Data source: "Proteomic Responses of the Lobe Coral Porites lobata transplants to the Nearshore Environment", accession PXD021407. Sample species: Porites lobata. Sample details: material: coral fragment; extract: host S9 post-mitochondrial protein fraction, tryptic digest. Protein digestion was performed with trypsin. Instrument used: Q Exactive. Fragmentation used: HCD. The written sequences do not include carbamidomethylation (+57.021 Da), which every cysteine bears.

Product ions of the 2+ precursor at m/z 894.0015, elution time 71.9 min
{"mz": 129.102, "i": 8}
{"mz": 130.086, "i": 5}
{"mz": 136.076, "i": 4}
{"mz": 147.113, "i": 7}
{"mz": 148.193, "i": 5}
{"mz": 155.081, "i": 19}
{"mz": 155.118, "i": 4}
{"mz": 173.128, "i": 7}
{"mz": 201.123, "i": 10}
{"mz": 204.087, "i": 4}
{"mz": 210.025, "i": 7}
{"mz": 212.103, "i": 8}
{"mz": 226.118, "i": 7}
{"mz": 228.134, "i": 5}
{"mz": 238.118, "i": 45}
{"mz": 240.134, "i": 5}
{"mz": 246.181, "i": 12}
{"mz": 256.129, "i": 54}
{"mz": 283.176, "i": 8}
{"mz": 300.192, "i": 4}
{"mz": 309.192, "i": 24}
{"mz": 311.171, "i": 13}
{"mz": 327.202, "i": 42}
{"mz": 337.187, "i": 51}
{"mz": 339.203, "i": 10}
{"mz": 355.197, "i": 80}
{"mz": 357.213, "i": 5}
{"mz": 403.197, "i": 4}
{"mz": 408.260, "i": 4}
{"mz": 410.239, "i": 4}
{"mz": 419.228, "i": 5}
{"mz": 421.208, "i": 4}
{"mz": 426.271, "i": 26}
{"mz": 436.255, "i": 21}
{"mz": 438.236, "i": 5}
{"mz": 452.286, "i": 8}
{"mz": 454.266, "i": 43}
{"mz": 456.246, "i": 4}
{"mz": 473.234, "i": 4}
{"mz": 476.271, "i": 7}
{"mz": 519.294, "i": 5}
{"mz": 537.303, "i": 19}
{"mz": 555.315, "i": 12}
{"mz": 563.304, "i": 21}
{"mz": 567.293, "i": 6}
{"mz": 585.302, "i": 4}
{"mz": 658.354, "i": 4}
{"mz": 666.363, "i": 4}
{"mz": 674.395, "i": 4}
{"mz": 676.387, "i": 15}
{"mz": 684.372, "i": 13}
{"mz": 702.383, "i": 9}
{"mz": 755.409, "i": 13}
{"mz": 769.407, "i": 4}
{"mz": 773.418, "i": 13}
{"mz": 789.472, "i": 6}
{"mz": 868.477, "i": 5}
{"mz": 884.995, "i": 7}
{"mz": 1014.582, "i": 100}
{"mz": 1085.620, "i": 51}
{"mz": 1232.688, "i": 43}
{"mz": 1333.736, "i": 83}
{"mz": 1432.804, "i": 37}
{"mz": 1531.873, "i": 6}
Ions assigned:
147.113 → y1
246.181 → y2
476.271 → y4
563.304 → y5
676.387 → y6
789.472 → y7
1014.582 → y9
1085.620 → y10
1232.688 → y11
1333.736 → y12
1432.804 → y13
1531.873 → y14
155.081 → b2
256.129 → b3
355.197 → b4
454.266 → b5
555.315 → b6
702.383 → b7
773.418 → b8
129.102 → y1-H2O
130.086 → y1-NH3
357.213 → y3-H2O
238.118 → b3-H2O
337.187 → b4-H2O
436.255 → b5-H2O
537.303 → b6-H2O
684.372 → b7-H2O
755.409 → b8-H2O
228.134 → a3
327.202 → a4
426.271 → a5
884.995 → p-H2O²⁺
173.128 → TV-CO internal
201.123 → TV internal
226.118 → PQ internal
300.192 → TVV internal
339.203 → PQI internal
410.239 → APQI internal
419.228 → VTFA internal
452.286 → PQIL internal
Assignment: PGTVVTFAPQILSTEVK (99%)
Mods: none | Molecular formula: C82H135N19O25 | Monoisotopic mass: 1785.9877 Da | Mass error: +0.4 ppm | Share of listed intensity explained: 87% | Backbone bonds with an ion: 13 of 16 | Source protein: Elongation factor 1-alpha (PLOB_00001276, A0ABN8Q5G7) | Location: 274-290 | Observed mass: 1785.988 Da | Order not fixed by the main ion series: P1-G2, P9-Q10, T14-E15